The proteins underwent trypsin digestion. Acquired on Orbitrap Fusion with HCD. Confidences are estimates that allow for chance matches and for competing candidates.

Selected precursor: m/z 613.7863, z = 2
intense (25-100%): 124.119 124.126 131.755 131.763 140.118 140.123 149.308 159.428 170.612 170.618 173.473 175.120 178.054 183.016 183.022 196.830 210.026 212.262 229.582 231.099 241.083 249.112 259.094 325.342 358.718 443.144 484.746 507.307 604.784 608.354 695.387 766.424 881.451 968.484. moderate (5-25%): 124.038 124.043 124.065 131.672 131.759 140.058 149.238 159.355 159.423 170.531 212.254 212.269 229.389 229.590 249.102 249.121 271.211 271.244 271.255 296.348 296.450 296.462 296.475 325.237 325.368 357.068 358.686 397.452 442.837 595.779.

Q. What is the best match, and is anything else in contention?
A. EESDASTGFKR
Conf.: 0.99
Other candidates: none close

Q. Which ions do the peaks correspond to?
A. 175.120: y1 | 231.099: a2 | 241.083: b2-H2O | 259.094: b2 | 443.144: b4-H2O | 484.746: y9^2+ | 507.307: y4 | 604.784: parent-H2O^2+ | 608.354: y5 | 695.387: y6 | 766.424: y7 | 881.451: y8 | 968.484: y9

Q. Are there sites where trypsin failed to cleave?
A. 1 missed: after K10.

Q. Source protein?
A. DNA-directed RNA polymerase subunit beta' (rpoC, Q1Q127, Kuenenia stuttgartiensis), residues 1038 to 1048.

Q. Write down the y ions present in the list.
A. y1, y4, y5, y6, y7, y8 and y9.

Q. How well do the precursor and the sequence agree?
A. Theoretical m/z = 613.7860, thus error = +0.5 ppm.